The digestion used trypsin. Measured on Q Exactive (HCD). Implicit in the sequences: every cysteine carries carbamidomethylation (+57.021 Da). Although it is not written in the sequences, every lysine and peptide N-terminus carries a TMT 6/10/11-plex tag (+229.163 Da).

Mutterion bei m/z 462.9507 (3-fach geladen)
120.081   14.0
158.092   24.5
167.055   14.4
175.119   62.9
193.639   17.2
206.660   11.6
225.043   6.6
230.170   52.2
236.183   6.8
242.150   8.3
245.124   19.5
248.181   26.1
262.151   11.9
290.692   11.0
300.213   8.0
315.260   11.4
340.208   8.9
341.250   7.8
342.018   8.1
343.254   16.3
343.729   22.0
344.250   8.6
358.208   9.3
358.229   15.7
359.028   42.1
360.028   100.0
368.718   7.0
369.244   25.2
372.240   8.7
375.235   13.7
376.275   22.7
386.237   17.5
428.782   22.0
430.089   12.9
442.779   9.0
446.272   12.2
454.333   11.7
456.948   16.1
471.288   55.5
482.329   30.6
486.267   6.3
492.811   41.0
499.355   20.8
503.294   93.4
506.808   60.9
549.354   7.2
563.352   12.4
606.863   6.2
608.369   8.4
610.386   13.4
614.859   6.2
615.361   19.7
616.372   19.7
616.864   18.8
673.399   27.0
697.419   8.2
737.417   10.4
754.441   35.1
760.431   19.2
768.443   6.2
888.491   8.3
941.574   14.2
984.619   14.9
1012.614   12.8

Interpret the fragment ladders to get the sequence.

The precursor at m/z 462.9507, charge 3+, has a neutral mass of 1385.830 Da.

y series, C-terminal residue first, counted from water plus a proton (19.018):
y1 175.119: +156.101 = R
y2 262.151: +87.032 = S
y3 375.235: +113.084 = L/I
y4 446.272: +71.037 = A
y5 503.294: +57.022 = G
y6 616.372: +113.078 = L/I
y7 673.399: +57.027 = G
y8 760.431: +87.032 = S
y9 888.491: +128.060 = Q
Delta mass, final y ion to intact peptide (MH+): 498.35 = maybe L/I + R, after taking off the terminal +229.16; order not shown

With a proton (1.007) as the starting point, the b ladder from the N-terminus reads:
b2 499.355: +498.348 = maybe L/I + R, after taking off the terminal +229.16; order not shown
b ion 941.574: +442.219 = a stretch that the mass alone does not identify
b ion 1012.614: +71.040 = A
Subtract the last b ion from the whole peptide (MH+, less water): 356.21 = a stretch that the mass alone does not identify

Result: {498.348}QSGLGALSR, incomplete where a mass is shown. Leu and Ile weigh the same, so both are written L.

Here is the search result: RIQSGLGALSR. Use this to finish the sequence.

498.348: [+229.1629]-RI, 498.348 by calculation
Total: 1385.831 Da calculated, 1385.830 Da from the precursor.

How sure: 0.99
Peak labels:
- y1-NH3, 158.09
- y1, 175.12
- b1 2+, 193.64
- intact tag, 230.17
- IQ internal, 242.15
- y2-NH3, 245.12
- y2, 262.15
- y3-NH3, 358.21
- y3, 375.24
- b5 2+, 386.24
- b6 2+, 442.78
- y4, 446.27
- parent-H2O 3+, 456.95
- b7 2+, 471.29
- b2-NH3, 482.33
- y5-NH3, 486.27
- b2, 499.36
- y5, 503.29
- b8 2+, 506.81
- b9 2+, 563.35
- b10 2+, 606.86
- b3-NH3, 610.39
- y6, 616.37
- y7, 673.40
- b4-NH3, 697.42
- b5-NH3, 754.44
- y8, 760.43
- y9, 888.49
- b7, 941.57
- a8, 984.62
- b8, 1012.61